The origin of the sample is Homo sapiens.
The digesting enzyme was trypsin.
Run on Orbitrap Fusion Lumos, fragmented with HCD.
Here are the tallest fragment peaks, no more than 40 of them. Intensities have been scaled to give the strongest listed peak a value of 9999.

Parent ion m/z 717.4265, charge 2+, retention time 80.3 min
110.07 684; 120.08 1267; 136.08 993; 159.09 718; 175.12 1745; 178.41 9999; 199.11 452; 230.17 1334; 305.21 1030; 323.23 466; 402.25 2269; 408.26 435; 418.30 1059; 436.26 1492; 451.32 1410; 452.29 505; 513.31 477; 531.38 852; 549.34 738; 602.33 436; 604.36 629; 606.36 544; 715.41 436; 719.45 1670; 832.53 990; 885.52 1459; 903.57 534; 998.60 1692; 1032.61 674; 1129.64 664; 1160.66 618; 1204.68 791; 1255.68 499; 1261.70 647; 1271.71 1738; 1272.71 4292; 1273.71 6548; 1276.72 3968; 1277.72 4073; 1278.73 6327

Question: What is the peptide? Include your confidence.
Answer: (tmtpro)-MIGLLAEAGVR
Probability: 99%
Lower-ranked matches: none found

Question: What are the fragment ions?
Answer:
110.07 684 ?; 120.08 1267 ?; 136.08 993 ?; 159.09 718 ?; 175.12 1745 y1; 178.41 9999 ?; 199.11 452 ?; 230.17 1334 ?; 305.21 1030 cleaved tag; 323.23 466 ?; 402.25 2269 y4; 408.26 435 a1; 418.30 1059 ?; 436.26 1492 b1; 451.32 1410 ?; 452.29 505 ?; 513.31 477 ?; 531.38 852 ?; 549.34 738 b2; 602.33 436 y6; 604.36 629 ?; 606.36 544 b3; 715.41 436 y7; 719.45 1670 b4; 832.53 990 b5; 885.52 1459 y9; 903.57 534 b6; 998.60 1692 y10; 1032.61 674 b7; 1129.64 664 ?; 1160.66 618 b9; 1204.68 791 ?; 1255.68 499 ?; 1261.70 647 ?; 1271.71 1738 ?; 1272.71 4292 ?; 1273.71 6548 ?; 1276.72 3968 ?; 1277.72 4073 ?; 1278.73 6327 ?